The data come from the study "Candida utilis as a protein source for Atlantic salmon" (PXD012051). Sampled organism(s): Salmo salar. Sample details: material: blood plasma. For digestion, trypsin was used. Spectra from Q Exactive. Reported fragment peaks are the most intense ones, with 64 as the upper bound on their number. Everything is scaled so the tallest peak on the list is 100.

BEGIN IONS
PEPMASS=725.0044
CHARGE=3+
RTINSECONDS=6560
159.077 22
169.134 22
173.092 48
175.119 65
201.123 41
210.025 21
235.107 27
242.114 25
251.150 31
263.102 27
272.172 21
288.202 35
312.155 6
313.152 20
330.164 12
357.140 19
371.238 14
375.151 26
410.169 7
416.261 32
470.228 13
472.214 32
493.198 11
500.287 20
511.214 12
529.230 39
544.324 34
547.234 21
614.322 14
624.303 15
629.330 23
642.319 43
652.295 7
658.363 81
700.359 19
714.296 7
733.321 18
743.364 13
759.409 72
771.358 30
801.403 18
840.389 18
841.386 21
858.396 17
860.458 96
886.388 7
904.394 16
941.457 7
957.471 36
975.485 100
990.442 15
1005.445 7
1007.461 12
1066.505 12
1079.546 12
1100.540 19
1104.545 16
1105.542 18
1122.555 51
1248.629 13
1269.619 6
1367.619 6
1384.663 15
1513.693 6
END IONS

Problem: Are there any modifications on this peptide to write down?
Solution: Modifications to report: none.

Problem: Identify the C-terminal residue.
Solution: R, that is, arginine.

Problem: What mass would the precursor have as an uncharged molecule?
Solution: 2171.991 Da, calculated as (m/z − 1.00728) × 3.

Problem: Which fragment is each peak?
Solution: 159.077: int. AS, 173.092: b2, 175.119: y1, 235.107: int. DF-CO, 242.114: b3-H2O, 263.102: int. DF, 288.202: y2, 312.155: int. TDI-H2O, 313.152: b4-H2O, 330.164: int. TDI, 375.151: int. SATD, 410.169: int. DFF, 416.261: y3, 472.214: int. TNQQ, 529.230: b6-H2O, 544.324: y4, 547.234: b6, 658.363: y5, 759.409: y6, 771.358: b8-H2O, 860.458: y7, 886.388: b9-H2O, 904.394: b9, 957.471: y8-H2O, 975.485: y8, 1104.545: y9-H2O, 1105.542: y9-H2O M+1, 1122.555: y9, 1269.619: y10, 1367.619: y11-NH3, 1384.663: y11, 1513.693: y12

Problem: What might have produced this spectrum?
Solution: TASATDIEDFFDTTNQQIR
Match probability: 99%

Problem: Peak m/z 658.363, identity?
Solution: The signal at m/z 658.363 is annotated y5: the last 5 residues (NQQIR), charge 1+.

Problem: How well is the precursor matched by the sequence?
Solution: The computed m/z is 725.0063; the error is therefore -2.6 ppm.

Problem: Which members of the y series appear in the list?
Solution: y1, y2, y3, y4, y5, y6, y7, y8, y9, y10, y11 and y12.